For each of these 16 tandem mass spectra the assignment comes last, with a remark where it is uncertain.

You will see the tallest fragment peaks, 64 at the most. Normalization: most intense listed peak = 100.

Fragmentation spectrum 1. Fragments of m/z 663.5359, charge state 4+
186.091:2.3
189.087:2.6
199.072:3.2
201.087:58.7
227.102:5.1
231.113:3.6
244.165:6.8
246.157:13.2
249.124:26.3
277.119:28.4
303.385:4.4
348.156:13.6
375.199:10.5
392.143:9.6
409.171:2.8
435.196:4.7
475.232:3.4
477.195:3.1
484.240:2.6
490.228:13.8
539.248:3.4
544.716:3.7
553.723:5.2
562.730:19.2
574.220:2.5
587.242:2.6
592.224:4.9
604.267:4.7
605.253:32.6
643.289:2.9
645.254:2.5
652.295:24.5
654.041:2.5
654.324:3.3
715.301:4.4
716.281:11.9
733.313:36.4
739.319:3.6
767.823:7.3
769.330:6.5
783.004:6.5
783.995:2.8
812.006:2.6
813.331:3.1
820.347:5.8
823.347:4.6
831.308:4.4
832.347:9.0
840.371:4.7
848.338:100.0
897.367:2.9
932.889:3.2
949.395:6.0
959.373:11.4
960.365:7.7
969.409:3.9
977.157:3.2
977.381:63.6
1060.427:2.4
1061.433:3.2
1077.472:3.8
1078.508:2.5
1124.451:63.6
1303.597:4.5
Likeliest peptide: ESSPEKEAEEGC[Propionamide]PEKESEEGC[Propionamide]PK isolated at M+1
P(correct): 99%
Other possibilities: none close
Mods: propionamide on C12 and propionamide on C21
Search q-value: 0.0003
Measured neutral mass: 2650.114 Da (M+1 peak)
Interpreted peaks: y2 (244.165), y4 (475.232), y5 (604.267), y6 (733.313), y7 (820.347), y8 (949.395), y9 (1077.472), y9 2+ (539.248), y11 (1303.597), y11 2+ (652.295), y11 3+ (435.196), y12 2+ (739.319), y13 2+ (767.823), y14 2+ (832.347), y20 3+ (783.004), y21 3+ (812.006), b11 2+ (587.242), y6-H2O (715.301), y6-NH3 (716.281), y11-H2O 2+ (643.289), y14-H2O 2+ (823.347), b2-H2O (199.072), b7-H2O (769.330), b8-H2O (840.371), b9-H2O (969.409), a2 (189.087), int. PEKE (484.240)

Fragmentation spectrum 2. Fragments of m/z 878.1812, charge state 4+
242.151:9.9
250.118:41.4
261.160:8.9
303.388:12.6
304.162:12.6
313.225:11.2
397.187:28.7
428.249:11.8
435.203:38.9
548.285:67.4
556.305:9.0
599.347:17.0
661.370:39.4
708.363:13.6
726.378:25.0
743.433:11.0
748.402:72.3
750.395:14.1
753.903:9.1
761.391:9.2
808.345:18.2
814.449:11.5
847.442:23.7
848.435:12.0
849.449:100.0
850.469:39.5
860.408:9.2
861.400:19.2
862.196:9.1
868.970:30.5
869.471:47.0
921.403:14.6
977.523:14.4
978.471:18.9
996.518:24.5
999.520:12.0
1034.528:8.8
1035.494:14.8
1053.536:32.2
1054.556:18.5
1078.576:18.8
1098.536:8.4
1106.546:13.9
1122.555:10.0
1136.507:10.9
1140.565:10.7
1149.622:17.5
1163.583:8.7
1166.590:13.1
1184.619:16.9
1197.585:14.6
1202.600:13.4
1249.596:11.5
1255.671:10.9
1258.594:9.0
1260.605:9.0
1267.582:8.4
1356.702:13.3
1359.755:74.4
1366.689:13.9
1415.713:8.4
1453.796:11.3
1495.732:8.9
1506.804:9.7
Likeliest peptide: KLADQC[Trioxidation]TGLQGFLVFHSFGGGTGSGFTSLLMER
P(correct): 85%
Other possibilities: none close
Mods: trioxidation on C6
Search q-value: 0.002
Measured neutral mass: 3508.696 Da
Interpreted peaks: y2 (304.162), y3 (435.203), y4 (548.285), y5 (661.370), y6 (748.402), y7 (849.449), y8 (996.518), y9 (1053.536), y10 (1140.565), y11 (1197.585), y23 2+ (1202.600), b3 (313.225), b4 (428.249), b5 (556.305), b7 (808.345), b9 (978.471), b21 2+ (1106.546), y10-H2O (1122.555), y20-NH3 2+ (1035.494), int. LQ (242.151), int. FL (261.160)

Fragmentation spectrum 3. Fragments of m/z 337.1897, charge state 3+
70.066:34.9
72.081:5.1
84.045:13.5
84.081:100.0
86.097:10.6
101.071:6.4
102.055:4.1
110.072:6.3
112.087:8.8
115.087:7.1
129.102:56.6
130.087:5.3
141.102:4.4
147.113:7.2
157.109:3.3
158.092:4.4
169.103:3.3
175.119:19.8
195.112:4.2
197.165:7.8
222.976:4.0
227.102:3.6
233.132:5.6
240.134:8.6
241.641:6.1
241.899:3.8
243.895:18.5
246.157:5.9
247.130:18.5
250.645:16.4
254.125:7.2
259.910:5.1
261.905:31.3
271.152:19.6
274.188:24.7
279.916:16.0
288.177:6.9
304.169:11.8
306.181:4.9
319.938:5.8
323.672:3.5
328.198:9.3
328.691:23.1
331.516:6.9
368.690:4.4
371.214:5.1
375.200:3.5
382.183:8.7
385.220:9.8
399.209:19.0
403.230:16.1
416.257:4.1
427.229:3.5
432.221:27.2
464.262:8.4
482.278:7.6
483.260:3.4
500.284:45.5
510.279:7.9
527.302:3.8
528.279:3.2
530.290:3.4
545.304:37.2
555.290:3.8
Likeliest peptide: RNQ[Ammonia-loss]KPEVR
P(correct): 60%
Other possibilities: none close
Measured neutral mass: 1008.547 Da
Interpreted peaks: y1 (175.119), y2 (274.188), y3 (403.230), y4 (500.284), y4 2+ (250.645), y7 2+ (427.229), b2 (271.152), b3 (382.183), b4 (510.279), b5 2+ (304.169), b6 2+ (368.690), y1-H2O (157.109), y1-NH3 (158.092), y3-H2O (385.220), y4-NH3 (483.260), y4-H2O 2+ (241.641), y5-NH3 2+ (306.181), b2-NH3 (254.125), b4-NH3 2+ (247.130), parent-NH3 3+ (331.516), imm. P (70.066), imm. V (72.081), imm. E-H2O (84.045), imm. K-NH3 (84.081), imm. E (102.055), imm. R-NH3 (112.087)

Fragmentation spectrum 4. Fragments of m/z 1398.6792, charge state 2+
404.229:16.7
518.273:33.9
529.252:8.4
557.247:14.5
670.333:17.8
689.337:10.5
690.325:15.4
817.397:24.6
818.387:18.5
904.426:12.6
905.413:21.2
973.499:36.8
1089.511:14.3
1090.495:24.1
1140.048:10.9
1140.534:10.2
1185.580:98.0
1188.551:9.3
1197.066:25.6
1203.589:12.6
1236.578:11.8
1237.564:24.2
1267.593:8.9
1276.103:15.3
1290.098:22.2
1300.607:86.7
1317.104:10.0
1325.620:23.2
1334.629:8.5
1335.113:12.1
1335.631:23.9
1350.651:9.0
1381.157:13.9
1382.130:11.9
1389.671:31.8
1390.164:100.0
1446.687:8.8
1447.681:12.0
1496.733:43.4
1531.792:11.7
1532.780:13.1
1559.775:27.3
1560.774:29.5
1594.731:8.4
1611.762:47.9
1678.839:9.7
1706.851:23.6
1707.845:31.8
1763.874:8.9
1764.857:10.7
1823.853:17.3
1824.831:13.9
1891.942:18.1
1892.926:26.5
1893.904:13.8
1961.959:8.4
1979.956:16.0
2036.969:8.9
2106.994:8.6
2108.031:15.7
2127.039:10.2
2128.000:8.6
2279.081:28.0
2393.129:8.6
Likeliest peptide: SGAFGHLFRPDN[Deamidated]FIFGQSGAGNNWAK
P(correct): 75%
Other possibilities: SGAFGHLFRPDNFIFGQSGAGN[Deamidated]NWAK (prob. 20%)
Positional isomers that this scan does not fully resolve.
Measured neutral mass: 2795.344 Da
Interpreted peaks (first sequence): y3 (404.229), y4 (518.273), y6 (689.337), y9 (904.426), y11 (1089.511), y12 (1236.578), y14 (1496.733), y15 (1611.762), y17 (1823.853), y19 (2127.039), b6 (557.247), b7 (670.333), b8 (817.397), b9 (973.499), b11 (1185.580), b12 (1300.607), b13 (1447.681), b14 (1560.774), b15 (1707.845), b16 (1764.857), b17 (1892.926), b18 (1979.956), b19 (2036.969), b20 (2108.031), b22 (2279.081), b22 2+ (1140.048), b23 (2393.129), b23 2+ (1197.066), b24 2+ (1290.098), b25 2+ (1325.620), y15-NH3 (1594.731), b18-H2O (1961.959), b23-NH3 2+ (1188.551), b25-NH3 2+ (1317.104), a6 (529.252), a14 (1532.780), parent-H2O 2+ (1389.671), parent-NH3 2+ (1390.164)

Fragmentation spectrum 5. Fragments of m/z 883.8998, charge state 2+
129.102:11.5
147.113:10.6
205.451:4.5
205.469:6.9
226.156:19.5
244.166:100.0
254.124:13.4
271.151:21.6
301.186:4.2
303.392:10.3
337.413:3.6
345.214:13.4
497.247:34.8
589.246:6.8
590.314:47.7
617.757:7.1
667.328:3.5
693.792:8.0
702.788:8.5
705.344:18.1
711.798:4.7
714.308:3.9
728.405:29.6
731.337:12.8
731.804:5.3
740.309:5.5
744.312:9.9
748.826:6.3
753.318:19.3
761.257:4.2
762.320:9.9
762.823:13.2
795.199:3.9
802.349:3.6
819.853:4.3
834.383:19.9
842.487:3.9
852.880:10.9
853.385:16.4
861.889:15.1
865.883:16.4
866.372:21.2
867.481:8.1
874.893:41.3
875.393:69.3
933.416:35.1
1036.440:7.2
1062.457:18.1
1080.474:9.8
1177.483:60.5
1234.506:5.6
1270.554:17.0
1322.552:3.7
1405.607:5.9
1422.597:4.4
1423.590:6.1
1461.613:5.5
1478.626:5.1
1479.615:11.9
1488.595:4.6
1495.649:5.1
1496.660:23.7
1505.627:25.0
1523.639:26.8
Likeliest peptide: NRPEPHSDEN[Deamidated]GSTTPK
P(correct): 99%
Other possibilities: none close
Mods: deamidation on N10
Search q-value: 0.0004
Measured neutral mass: 1765.785 Da
Interpreted peaks: y1 (147.113), y2 (244.166), y3 (345.214), y6 (590.314), y7 (705.344), y8 (834.383), y10 (1036.440), y12 (1270.554), y14 (1496.660), y14 2+ (748.826), b2 (271.151), b4 (497.247), b8 (933.416), b9 (1062.457), b10 (1177.483), b10 2+ (589.246), b11 (1234.506), b11 2+ (617.757), b13 (1422.597), b13 2+ (711.798), b14 (1523.639), b14 2+ (762.320), y1-H2O (129.102), y2-H2O (226.156), y14-H2O (1478.626), y14-NH3 (1479.615), y14-NH3 2+ (740.309), b2-NH3 (254.124), b13-H2O 2+ (702.788), b14-H2O (1505.627), b14-H2O 2+ (753.318), a14 (1495.649), parent-H2O 2+ (874.893), parent-NH3 2+ (875.393), b14 2+ 13C (762.823), b13 13C (1423.590)

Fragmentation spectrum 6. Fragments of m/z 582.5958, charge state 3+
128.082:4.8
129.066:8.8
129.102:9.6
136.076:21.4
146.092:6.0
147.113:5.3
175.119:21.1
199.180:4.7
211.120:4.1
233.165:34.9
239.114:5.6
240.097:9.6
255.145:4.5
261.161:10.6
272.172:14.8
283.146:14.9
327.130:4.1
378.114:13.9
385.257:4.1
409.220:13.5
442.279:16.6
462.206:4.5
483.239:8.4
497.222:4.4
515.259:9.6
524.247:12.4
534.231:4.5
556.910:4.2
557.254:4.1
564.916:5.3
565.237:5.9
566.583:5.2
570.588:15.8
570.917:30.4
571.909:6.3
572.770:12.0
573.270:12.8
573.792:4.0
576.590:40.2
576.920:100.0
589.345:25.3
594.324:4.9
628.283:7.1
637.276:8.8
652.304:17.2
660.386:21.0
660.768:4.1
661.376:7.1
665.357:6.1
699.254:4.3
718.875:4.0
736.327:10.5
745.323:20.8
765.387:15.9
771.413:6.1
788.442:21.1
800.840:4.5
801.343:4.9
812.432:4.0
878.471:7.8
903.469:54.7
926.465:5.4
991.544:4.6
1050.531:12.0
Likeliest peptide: QQSEEDLLLQDFSR, carrying a calcium ion in place of two protons (+37.947 Da) at an undetermined site
P(correct): 90%
Other possibilities: none close
Measured neutral mass: 1744.766 Da
Interpreted peaks: y1 (175.119), y3 (409.220), y4 (524.247), y5 (652.304), y6 (765.387), y7 (878.471), y8 (991.544), y9 2+ (572.770), y12 2+ (745.323), y12 3+ (497.222), y10-H2O 2+ (628.283), y12-H2O 2+ (736.327), y13-NH3 2+ (800.840), b2-H2O (239.114), b2-NH3 (240.097), b3-NH3 (327.130), parent-H2O 3+ (576.590), parent-NH3 3+ (576.920), y9 2+ 13C (573.270), y13-NH3 2+ 13C (801.343)

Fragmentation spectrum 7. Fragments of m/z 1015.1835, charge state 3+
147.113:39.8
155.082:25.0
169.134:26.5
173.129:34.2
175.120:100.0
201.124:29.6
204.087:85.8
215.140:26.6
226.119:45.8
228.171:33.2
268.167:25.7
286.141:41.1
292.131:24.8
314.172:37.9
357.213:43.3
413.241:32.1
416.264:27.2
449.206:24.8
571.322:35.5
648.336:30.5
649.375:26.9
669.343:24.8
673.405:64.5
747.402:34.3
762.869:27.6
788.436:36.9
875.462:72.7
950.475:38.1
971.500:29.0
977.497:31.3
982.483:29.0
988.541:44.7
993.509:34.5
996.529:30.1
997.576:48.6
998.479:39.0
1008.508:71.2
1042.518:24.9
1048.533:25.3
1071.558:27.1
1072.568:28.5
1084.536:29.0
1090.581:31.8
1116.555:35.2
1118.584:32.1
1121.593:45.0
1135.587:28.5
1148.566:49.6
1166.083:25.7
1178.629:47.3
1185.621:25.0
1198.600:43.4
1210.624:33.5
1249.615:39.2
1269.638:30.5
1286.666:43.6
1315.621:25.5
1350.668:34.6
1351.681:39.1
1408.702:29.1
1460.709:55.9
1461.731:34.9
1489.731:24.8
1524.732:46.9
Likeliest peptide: VKEYQVETIVDTLC[Propionamide]TNM[Oxidation]LSDKEQLR isolated at M+1
P(correct): 99%
Other possibilities: none close
Mods: propionamide on C14 and oxidation on M17
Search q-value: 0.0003
Measured neutral mass: 3042.529 Da (M+1 peak)
Interpreted peaks: y1 (175.120), y3 (416.264), y5 (673.405), y6 (788.436), y7 (875.462), y8 (988.541), y9 (1135.587), y10 (1249.615), y11 (1350.668), y12 (1524.732), y12 2+ (762.869), y19 2+ (1148.566), b2 (228.171), b3 (357.213), b5 (648.336), b6 (747.402), b8 (977.497), b9 (1090.581), b18 2+ (1084.536), y8-NH3 (971.500), y10-CH4SO (1185.621), b9-H2O (1072.568), b11-H2O (1286.666), parent-CH4SO 3+ (993.509), y11 13C (1351.681)

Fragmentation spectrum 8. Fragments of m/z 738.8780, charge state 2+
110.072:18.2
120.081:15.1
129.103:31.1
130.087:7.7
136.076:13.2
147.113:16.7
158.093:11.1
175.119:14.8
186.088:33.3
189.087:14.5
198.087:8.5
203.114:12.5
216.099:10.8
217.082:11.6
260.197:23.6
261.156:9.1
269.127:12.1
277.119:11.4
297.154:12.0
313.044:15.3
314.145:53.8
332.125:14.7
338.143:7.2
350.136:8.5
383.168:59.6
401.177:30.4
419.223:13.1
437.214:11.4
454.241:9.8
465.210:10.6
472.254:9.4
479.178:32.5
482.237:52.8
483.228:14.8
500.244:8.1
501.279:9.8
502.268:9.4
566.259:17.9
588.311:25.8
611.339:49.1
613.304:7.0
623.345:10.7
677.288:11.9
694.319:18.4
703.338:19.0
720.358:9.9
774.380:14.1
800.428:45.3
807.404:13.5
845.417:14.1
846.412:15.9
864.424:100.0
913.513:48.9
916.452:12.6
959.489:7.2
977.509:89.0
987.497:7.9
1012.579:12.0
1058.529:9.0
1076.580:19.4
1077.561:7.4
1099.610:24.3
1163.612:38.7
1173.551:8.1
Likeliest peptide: [Carbamidomethyl]-AGQSVIGLQM[Oxidation]GTNK
P(correct): 75%
Other possibilities: none close
Measured neutral mass: 1475.741 Da
Interpreted peaks: y1 (147.113), y2 (261.156), y4 (419.223), y5 (566.259), y6 (694.319), y7 (807.404), y8 (864.424), y9 (977.509), y10 (1076.580), y11 (1163.612), b2 (186.088), b3 (314.145), b4 (401.177), b5 (500.244), b10 (1058.529), y1-H2O (129.103), y1-NH3 (130.087), y6-NH3 (677.288), y8-CH4SO (800.428), y8-H2O (846.412), y9-CH4SO (913.513), y9-H2O (959.489), y10-CH4SO (1012.579), y11-CH4SO (1099.610), b4-H2O (383.168), b5-H2O (482.237), a2 (158.093), a5 (472.254), int. QS-H2O (198.087), int. QS (216.099)

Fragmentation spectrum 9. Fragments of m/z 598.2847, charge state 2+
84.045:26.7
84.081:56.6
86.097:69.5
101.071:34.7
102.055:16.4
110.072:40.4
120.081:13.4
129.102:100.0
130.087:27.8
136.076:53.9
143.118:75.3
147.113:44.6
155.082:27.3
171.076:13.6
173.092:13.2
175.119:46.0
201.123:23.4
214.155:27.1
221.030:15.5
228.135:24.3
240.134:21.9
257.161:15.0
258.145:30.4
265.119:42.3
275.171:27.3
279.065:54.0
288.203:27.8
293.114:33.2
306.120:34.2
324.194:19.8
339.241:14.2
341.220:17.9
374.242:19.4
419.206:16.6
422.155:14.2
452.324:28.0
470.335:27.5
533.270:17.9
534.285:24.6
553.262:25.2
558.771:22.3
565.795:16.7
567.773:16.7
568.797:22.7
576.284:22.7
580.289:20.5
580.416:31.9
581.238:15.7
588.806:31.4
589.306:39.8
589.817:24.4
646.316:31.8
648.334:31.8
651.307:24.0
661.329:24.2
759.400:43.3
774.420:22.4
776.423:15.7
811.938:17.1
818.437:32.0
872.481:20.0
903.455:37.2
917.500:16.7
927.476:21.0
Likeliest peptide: YEELQQ[Deamidated]TAGR
P(correct): 65%
Other possibilities: none close
Measured neutral mass: 1194.555 Da
Interpreted peaks: y1 (175.119), y5 (533.270), y6 (661.329), y7 (774.420), y8 (903.455), b2 (293.114), b3 (422.155), a2 (265.119), imm. E-H2O (84.045), imm. L/I (86.097), imm. Q (101.071), imm. E (102.055), imm. Y (136.076)

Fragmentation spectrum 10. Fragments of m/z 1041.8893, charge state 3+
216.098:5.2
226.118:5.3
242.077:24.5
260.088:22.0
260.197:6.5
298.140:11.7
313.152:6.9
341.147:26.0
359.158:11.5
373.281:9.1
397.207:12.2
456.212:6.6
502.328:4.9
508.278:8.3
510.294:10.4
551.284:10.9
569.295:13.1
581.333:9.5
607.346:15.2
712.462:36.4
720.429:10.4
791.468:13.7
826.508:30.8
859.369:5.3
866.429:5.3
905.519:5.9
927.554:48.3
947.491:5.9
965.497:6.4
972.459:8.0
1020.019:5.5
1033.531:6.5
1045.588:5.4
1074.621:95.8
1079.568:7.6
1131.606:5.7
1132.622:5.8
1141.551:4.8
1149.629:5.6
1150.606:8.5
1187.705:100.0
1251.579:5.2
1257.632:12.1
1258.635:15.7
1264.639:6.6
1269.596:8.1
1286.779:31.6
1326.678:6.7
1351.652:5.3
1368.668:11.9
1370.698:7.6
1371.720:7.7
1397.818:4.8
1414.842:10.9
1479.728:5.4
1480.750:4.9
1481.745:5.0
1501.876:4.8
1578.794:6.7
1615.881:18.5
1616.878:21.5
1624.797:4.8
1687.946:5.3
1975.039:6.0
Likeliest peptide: no peptide assigned
Measured neutral mass: 3122.646 Da

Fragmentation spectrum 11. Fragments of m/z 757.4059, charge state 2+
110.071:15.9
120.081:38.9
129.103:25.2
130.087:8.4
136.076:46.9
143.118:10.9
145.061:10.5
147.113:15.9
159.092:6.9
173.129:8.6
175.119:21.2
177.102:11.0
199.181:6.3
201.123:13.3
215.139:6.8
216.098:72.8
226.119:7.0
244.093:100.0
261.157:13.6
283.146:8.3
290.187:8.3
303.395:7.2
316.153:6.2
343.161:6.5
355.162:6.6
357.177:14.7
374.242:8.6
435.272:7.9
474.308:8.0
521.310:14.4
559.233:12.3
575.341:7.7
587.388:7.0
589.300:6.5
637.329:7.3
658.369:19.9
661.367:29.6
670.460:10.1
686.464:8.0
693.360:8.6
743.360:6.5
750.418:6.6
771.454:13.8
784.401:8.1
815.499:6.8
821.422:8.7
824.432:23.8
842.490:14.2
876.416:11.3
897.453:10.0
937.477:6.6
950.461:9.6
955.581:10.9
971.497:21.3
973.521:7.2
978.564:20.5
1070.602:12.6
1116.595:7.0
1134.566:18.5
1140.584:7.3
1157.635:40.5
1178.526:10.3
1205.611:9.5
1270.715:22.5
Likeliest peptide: [Carbamidomethyl]-DALSDLALHFLNK
P(correct): 70%
Other possibilities: none close
Measured neutral mass: 1512.797 Da
Interpreted peaks: y1 (147.113), y2 (261.157), y3 (374.242), y4 (521.310), y5 (658.369), y6 (771.454), y7 (842.490), y8 (955.581), y9 (1070.602), y10 (1157.635), y11 (1270.715), b2 (244.093), b3 (357.177), b5 (559.233), b7 (743.360), b10 (1140.584), y1-H2O (129.103), y1-NH3 (130.087), a1 (145.061), a2 (216.098), int. LS-CO (173.129), int. LS (201.123), int. LSD (316.153), int. LALH (435.272), imm. H (110.071), imm. F (120.081)

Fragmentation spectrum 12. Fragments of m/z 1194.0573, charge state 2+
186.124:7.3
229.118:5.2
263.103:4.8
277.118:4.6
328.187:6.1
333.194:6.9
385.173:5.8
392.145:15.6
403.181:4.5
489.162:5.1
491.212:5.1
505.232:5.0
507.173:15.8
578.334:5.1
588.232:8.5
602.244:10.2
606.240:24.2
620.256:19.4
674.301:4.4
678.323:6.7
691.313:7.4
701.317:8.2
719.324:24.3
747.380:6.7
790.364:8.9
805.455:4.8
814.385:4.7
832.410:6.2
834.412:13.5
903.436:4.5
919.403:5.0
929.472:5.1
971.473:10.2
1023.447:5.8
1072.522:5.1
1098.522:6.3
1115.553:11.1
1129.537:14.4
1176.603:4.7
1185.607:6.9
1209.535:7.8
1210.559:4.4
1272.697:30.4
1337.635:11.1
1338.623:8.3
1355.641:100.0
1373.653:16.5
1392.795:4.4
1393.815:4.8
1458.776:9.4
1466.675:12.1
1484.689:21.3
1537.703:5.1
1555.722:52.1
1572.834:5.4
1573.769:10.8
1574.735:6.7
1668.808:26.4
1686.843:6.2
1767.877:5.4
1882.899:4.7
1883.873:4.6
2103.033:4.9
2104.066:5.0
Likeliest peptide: IDFEDVIAEPEGTHSFD[Dehydrated]GIWK
P(correct): 80%
Other possibilities: none close
Measured neutral mass: 2386.100 Da
Interpreted peaks: y2 (333.194), y6 (747.380), y7 (834.412), y8 (971.473), y9 (1072.522), y12 (1355.641), y12 2+ (678.323), y13 (1484.689), y14 (1555.722), y15 (1668.808), y16 (1767.877), y17 (1882.899), b2 (229.118), b4 (505.232), b5 (620.256), b6 (719.324), b7 (832.410), b8 (903.436), b10 (1129.537), y12-H2O (1337.635), y12-NH3 (1338.623), y13-H2O (1466.675), y14-H2O (1537.703), b5-H2O (602.244), b6-H2O (701.317), b7-H2O (814.385), int. DF (263.103), int. FE (277.118), int. DVI (328.187), int. PEGT (385.173), int. DFE (392.145), int. FEDV (491.212), int. DFED (507.173)

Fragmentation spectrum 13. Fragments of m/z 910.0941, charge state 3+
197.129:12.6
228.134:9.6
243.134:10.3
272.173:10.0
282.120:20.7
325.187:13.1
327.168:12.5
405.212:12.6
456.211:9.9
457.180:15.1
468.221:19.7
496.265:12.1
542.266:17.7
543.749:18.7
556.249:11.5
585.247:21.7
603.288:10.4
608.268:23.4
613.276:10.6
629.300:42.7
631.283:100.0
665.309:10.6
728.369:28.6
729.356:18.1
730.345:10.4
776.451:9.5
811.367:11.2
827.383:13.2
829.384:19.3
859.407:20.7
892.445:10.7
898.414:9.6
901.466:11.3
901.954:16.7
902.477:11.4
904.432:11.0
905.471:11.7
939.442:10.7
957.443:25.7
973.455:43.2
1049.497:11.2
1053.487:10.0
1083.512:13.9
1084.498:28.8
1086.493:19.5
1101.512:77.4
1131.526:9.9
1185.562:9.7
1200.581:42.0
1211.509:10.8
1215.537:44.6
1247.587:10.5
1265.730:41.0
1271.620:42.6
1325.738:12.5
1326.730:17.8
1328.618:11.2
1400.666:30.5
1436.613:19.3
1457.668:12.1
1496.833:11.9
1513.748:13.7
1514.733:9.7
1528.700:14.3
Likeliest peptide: [Carbamidomethyl]-HSSVYPTQEELEAVQNMVSHTER
P(correct): 25%
Other possibilities: none close
Measured neutral mass: 2727.260 Da
Interpreted peaks: y3 (405.212), y4 (542.266), y5 (629.300), y6 (728.369), y7 (859.407), y8 (973.455), y9 (1101.512), y10 (1200.581), y11 (1271.620), y12 (1400.666), y13 (1513.748), y18 2+ (1049.497), b2 (282.120), b4 (468.221), b5 (631.283), b7 (829.384), b8 (957.443), b9 (1086.493), b9 2+ (543.749), b10 (1215.537), b10 2+ (608.268), b11 (1328.618), b12 (1457.668), b13 (1528.700), y9-H2O (1083.512), y9-NH3 (1084.498), b5-H2O (613.276), b7-H2O (811.367), b8-H2O (939.442), a5 (603.288), int. VQ (228.134), int. EL (243.134), int. PTQ (327.168), int. PTQE (456.211)

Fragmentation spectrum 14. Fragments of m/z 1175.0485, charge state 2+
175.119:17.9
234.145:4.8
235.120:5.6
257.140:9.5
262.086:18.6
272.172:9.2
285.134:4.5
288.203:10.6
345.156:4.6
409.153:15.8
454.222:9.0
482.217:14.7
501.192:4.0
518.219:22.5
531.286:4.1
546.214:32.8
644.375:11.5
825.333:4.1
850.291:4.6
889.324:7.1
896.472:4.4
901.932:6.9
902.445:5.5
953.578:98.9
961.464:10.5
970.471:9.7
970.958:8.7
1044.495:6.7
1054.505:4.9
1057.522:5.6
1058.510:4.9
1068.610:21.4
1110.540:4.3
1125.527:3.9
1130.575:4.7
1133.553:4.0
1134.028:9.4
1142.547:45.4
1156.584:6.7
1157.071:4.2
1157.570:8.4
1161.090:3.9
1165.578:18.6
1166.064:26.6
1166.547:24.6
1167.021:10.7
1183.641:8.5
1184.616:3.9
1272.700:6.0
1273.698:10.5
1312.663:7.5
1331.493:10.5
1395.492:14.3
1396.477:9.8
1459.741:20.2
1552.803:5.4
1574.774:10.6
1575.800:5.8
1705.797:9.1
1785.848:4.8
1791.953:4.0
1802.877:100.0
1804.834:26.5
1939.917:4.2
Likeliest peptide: NM[Oxidation]FHPMDFEDDPLVLNEIR isolated at M+1
P(correct): 99%
Other possibilities: none close
Mods: oxidation on M2
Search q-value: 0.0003
Measured neutral mass: 2348.082 Da (M+1 peak)
Interpreted peaks: y1 (175.119), y2 (288.203), y4 (531.286), y5 (644.375), y8 (953.578), y9 (1068.610), y10 (1183.641), y11 (1312.663), y12 (1459.741), y13 (1574.774), y14 (1705.797), y15 (1802.877), y15 2+ (901.932), y16 (1939.917), y16 2+ (970.471), b2 (262.086), b3 (409.153), b4 (546.214), b7 (889.324), b11 (1395.492), y15-NH3 (1785.848), y16-H2O 2+ (961.464), b3-CH4SO (345.156), b4-CH4SO (482.217), b7-CH4SO (825.333), b11-CH4SO (1331.493), a4 (518.219), parent-CH4SO 2+ (1142.547), int. HP (235.120), int. FH-CO (257.140), int. FH (285.134)

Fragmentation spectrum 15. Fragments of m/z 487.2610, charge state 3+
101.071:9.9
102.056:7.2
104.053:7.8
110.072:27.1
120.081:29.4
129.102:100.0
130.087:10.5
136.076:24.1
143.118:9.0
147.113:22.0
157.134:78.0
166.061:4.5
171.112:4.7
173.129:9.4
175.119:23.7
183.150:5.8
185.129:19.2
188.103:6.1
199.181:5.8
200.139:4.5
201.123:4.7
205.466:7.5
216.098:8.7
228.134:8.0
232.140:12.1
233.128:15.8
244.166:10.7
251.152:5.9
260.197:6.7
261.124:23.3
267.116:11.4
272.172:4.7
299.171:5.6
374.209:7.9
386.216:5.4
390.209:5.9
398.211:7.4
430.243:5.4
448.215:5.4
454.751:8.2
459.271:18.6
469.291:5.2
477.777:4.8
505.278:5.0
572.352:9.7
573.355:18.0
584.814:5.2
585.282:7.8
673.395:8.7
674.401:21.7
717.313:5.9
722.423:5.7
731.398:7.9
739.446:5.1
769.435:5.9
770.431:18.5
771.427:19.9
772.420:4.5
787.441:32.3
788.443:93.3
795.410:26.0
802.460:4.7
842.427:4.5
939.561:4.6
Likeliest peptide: YKPYLPLHTN[Deamidated]GR
P(correct): 85%
Other possibilities: none close
Mods: deamidation on N10
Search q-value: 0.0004
Measured neutral mass: 1458.761 Da
Interpreted peaks: y1 (175.119), y2 (232.140), y4 (448.215), y7 (795.410), y7 2+ (398.211), y8 2+ (454.751), y10 2+ (584.814), y10 3+ (390.209), y4-NH3 2+ (216.098), imm. H (110.072), imm. Y (136.076)

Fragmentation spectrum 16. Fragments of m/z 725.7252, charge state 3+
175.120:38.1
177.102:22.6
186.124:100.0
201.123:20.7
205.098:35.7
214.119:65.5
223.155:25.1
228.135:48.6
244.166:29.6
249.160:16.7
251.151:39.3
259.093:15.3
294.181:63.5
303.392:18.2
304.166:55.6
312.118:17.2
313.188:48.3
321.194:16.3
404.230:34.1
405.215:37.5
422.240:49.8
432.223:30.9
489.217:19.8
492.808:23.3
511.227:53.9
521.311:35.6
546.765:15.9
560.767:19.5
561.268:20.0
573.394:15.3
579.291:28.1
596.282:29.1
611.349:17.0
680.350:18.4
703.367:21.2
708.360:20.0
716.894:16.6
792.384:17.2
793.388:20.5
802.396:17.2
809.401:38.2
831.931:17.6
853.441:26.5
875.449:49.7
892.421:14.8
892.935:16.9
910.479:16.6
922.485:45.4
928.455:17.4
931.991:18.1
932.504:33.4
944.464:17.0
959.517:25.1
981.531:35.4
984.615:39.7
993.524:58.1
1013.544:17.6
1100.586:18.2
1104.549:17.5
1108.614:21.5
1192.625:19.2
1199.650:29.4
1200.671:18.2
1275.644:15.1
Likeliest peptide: NVVLPTETEVAPAKDVTLLK with a calcium ion in place of two protons (+37.947 Da); the site is not settled
P(correct): 40%
Other possibilities: none close
Measured neutral mass: 2174.154 Da
Interpreted peaks: y5 (573.394), y9 (984.615), y9 2+ (492.808), y16 2+ (875.449), y17 2+ (931.991), y18 2+ (981.531), b2 (214.119), b3 (313.188), b8 (892.421), b15-NH3 2+ (793.388), b17-H2O 2+ (892.935), a2 (186.124)

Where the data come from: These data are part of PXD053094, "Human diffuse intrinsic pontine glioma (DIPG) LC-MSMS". The sample was sourced from Homo sapiens. The study examines how H3.3K27M oncohistones drive CREB5/ID1 expression to sustain stem-like states in diffuse intrinsic pontine glioma cells, and how CREB5 cooperates with BRG1. Flag-tag immunoprecipitation coupled with mass spectrometry was used to identify interaction partners of a Flag-tagged bait, compared with an empty-vector control. Whole-cell lysates of DIPG cells immunoprecipitated with anti-Flag affinity gel, eluates run on SDS-PAGE, Coomassie-stained bands excised, in-gel digested and analysed by LC-MS/MS on a Q Exactive HF; database search against human UniProt at 1% FDR. Recorded for this sample: material: anti-Flag immunoprecipitate from whole-cell lysate; extract: Flag affinity pull-down, SDS-PAGE gel bands. Enzymatic digestion was performed using trypsin. Instrument: Q Exactive HF (fragmentation by HCD).